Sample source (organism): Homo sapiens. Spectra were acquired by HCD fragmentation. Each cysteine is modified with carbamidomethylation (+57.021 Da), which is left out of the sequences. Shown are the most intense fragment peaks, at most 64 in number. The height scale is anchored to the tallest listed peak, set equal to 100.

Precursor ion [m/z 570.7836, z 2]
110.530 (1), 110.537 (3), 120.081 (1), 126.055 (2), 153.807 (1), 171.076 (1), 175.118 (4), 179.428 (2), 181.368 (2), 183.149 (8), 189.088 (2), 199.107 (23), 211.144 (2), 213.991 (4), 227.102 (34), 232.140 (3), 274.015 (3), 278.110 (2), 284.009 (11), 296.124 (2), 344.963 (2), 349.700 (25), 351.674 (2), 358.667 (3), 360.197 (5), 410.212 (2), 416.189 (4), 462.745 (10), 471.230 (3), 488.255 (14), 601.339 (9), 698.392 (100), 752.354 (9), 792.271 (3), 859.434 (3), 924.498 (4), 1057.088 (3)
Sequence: ESPEPLQQGR, probability 99%
Modifications: none; Formula: C47H77N15O18; Error: -3.9 ppm; Protein: Sulfate anion transporter 1 (SLC26A1, Q9H2B4); Position in protein: 3-12
Matched peaks:
mz,ion
175.118,y(1)
232.140,y(2)
360.197,y(3)
488.255,y(4)
601.339,y(5)
698.392,y(6)
349.700,y(6)^2
462.745,y(8)^2
471.230,y(4)-NH3
296.124,b(3)-H2O
189.088,a(2)
183.149,int. PL-CO
199.107,int. PE-CO
211.144,int. PL
227.102,int. PE